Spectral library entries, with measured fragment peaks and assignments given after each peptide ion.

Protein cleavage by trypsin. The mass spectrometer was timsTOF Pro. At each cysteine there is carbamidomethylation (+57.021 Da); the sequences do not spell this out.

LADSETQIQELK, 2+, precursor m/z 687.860
-----
358.146 | 12.2
359.154 | 13.2 <internal ETQ>
392.114 | 13.9
394.107 | 13.2
429.032 | 14.3
433.153 | 12.2 <internal DSET>
439.218 | 15.3
464.180 | 22.5
481.268 | 12.4
482.227 | 15.1
500.291 | 13.1
516.229 | 14.6 <b5>
534.227 | 13.9
539.211 | 12.4
553.260 | 21.5
557.724 | 13.6
610.330 | 17.2
621.637 | 17.0
623.311 | 27.1
630.388 | 27.0 <y5>
631.249 | 22.5
631.823 | 31.6
633.296 | 13.6
640.441 | 12.7
670.253 | 14.6
671.301 | 24.1
679.284 | 17.2
679.346 | 17.2 <prec-NH3++>
679.821 | 16.0
693.288 | 15.6
717.385 | 14.1
758.441 | 63.9 <y6>
780.308 | 20.1
859.484 | 100.0 <y7>
968.399 | 15.5
988.529 | 12.7 <y8>
1075.559 | 55.0 <y9>
1154.557 | 13.9
1190.595 | 61.2 <y10>
1261.633 | 21.8 <y11>
-----
Confidence: confident, 99%

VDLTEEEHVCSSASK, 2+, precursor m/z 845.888
-----
302.200 | 1.9
305.183 | 1.7 <y3>
428.184 | 1.9
443.159 | 1.4
445.195 | 1.3
460.207 | 2.2
540.265 | 1.8 <b5-H2O>
622.769 | 3.3 <y11-H2O++>
639.283 | 10.0 <y6>
673.289 | 2.4 <y12-H2O++>
679.305 | 2.0
682.296 | 5.3 <y12++>
687.787 | 4.0
725.306 | 2.3
739.830 | 5.8
772.832 | 1.7 <b14++>
787.350 | 2.6 <y14-H2O++>
796.351 | 3.4 <y14++>
816.376 | 5.1
829.379 | 3.2
837.371 | 2.7 <prec-NH3++>
837.898 | 2.8
875.413 | 2.7 <y8>
930.349 | 1.7
934.382 | 1.4
953.425 | 1.9 <b8>
1004.452 | 2.9 <y9>
1005.427 | 1.7
1052.485 | 5.8 <b9>
1053.528 | 2.3
1053.650 | 1.4
1112.416 | 1.5
1155.486 | 1.6
1212.522 | 1.4 <b10>
1244.529 | 1.6 <y11-H2O>
1262.518 | 2.9
1263.542 | 1.5
1300.545 | 1.5
1475.679 | 8.7
1690.760 | 100.0 <prec>
-----
Confidence: confident, 99%

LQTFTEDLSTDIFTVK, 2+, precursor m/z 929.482
-----
242.151 | 14.1 <b2>
325.186 | 7.4 <b3-H2O>
343.195 | 12.1 <b3>
346.126 | 10.2 <internal TED>
472.257 | 12.7 <b4-H2O>
491.266 | 10.5
494.298 | 18.9 <y4>
588.270 | 6.9
591.310 | 9.3 <b5>
594.239 | 11.6
607.380 | 13.3 <y5>
702.345 | 7.9 <b6-H2O>
722.406 | 8.2 <y6>
799.398 | 11.9
817.373 | 9.0 <b7-H2O>
823.456 | 18.7 <y7>
829.385 | 15.6
829.894 | 19.2
835.388 | 14.7 <b7>
910.484 | 65.0 <y8>
932.450 | 7.9
948.465 | 7.7 <b8>
1023.571 | 33.4 <y9>
1138.599 | 40.7 <y10>
1267.638 | 22.4 <y11>
1349.659 | 10.2
1368.688 | 29.8 <y12>
1514.777 | 15.4
1515.752 | 13.9 <y13>
1598.798 | 18.5 <y14-H2O>
1616.802 | 34.2 <y14>
1642.829 | 12.2
1726.854 | 12.5 <y15-H2O>
1744.869 | 8.2 <y15>
1795.919 | 8.3
1804.902 | 6.8
1822.925 | 16.6
1839.939 | 57.8
1841.932 | 22.1
1857.939 | 100.0 <prec>
-----
Confidence: confident, 99%

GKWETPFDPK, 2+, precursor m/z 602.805
-----
244.166 | 15.4 <y2>
244.174 | 14.9
274.102 | 13.1
297.160 | 9.1
338.115 | 12.4
360.156 | 34.5 <internal PFD>
372.201 | 28.2 <b3>
405.230 | 10.9
412.186 | 9.1
417.174 | 25.0 <internal WET>
436.195 | 10.0
448.218 | 12.6
461.203 | 48.2 <internal TPFD>
502.248 | 16.1
506.258 | 20.1 <y4>
538.234 | 11.7
555.254 | 16.0
572.237 | 14.0
584.283 | 24.0 <b5-H2O>
616.291 | 10.7
666.283 | 10.2
704.354 | 57.8 <y6>
704.373 | 14.6
719.371 | 100.0
741.281 | 11.0
757.395 | 10.9
760.303 | 13.2
776.324 | 26.7
814.430 | 16.7
815.391 | 23.5 <y7-H2O>
832.451 | 70.9
833.405 | 65.4 <y7>
904.414 | 10.4
961.449 | 37.2 <b8>
974.459 | 17.7
989.575 | 10.7
1019.484 | 27.5 <y8>
1020.491 | 34.1 <y8 isotope>
1047.565 | 10.5
1203.572 | 50.8
-----
Confidence: confident, 99%